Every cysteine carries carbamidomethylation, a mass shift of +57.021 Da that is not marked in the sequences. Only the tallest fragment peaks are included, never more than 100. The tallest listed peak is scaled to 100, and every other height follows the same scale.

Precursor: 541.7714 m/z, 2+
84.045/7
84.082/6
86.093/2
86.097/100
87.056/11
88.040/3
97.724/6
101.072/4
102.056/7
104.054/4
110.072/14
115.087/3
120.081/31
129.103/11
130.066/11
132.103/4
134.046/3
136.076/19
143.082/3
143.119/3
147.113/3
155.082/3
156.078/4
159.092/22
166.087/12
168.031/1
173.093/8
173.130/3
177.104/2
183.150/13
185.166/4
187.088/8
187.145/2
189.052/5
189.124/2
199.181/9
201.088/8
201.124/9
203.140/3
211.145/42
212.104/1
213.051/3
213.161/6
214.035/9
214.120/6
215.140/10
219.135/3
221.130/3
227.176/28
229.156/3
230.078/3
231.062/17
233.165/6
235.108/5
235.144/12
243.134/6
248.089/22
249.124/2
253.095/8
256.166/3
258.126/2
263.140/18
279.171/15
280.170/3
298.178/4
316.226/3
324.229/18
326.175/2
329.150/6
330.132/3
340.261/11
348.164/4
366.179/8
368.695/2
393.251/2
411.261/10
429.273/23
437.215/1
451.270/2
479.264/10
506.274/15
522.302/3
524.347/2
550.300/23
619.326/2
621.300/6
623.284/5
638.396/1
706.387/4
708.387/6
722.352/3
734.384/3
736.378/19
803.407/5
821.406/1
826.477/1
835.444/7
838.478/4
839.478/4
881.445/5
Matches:
1. HDLIAWVND - almost certain
Modified residues: none | Precursor error: +8.3 ppm | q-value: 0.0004 | From protein: Microtubule-associated protein RP/EB family member 1 (NEMVEDRAFT_v1g196354, A7RFB4) | Organism: Nematostella vectensis | Neutral mass: 1081.528 Da | Residues whose order the peaks leave open: H1-D2
Labelled peaks: 86.10 [imm L/I], 87.06 [imm N], 88.04 [imm D], 110.07 [imm H], 134.05 [y1], 159.09 [imm W], 230.08 [y2-H2O], 231.06 [y2-NH3], 248.09 [y2], 253.10 [b2], 329.15 [y3-H2O], 330.13 [y3-NH3], 348.16 [b3-H2O], 366.18 [b3], 368.70 [b6^2+], 451.27 [a4], 479.26 [b4], 522.30 [a5], 550.30 [b5], 708.39 [a6], 736.38 [b6], 835.44 [b7]

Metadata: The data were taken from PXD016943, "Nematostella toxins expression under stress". Derived from Nematostella vectensis. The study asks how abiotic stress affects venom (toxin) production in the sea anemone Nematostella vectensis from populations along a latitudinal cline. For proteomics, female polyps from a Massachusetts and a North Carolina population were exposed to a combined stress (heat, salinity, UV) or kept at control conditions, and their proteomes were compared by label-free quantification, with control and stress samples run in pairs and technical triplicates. The sample: material: whole polyps (3 females pooled); strain: North Carolina population; treatment: control (20 °C, normal conditions). Digested with trypsin. Fragment spectra were generated by HCD and measured on Q Exactive.